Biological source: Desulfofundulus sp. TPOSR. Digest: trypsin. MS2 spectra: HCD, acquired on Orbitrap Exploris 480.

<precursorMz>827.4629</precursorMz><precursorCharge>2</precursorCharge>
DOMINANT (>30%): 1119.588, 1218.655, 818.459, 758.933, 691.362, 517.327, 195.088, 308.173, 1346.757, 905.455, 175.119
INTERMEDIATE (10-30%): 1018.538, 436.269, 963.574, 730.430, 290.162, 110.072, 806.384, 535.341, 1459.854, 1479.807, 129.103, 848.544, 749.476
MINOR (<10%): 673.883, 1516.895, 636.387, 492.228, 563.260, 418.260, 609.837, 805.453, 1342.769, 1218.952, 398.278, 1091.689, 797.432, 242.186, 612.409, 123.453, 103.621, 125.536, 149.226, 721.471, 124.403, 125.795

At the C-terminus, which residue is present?
Arginine, written R.

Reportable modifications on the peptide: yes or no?
Modifications to report: none.

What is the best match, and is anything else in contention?
HGLKVTLVDKAAMDR [very high]

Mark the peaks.
imm(H) 110.072; y1 175.119; b2 195.088; int. LK 242.186; b3-18 290.162; b3 308.173; int. GLKV 398.278; b4-18 418.260; b4 436.269; y4 492.228; b5-18 517.327; b5 535.341; y5 563.260; y11^2+ 609.837; b6 636.387; y12^2+ 673.883; y6 691.362; a7 721.471; y13^2+ 730.430; b7 749.476; y14^2+ 758.933; y7 806.384; parent-18^2+ 818.459; b8 848.544; y8 905.455; b9 963.574; y9 1018.538; y10 1119.588; y11 1218.655; y12 1346.757; y13 1459.854; b14 1479.807

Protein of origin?
Adenylyl-sulfate reductase subunit alpha (aprA, A0A6N7ITY8, Desulfofundulus thermobenzoicus), residues 36 to 50 (other genes whose proteins hold it: 1).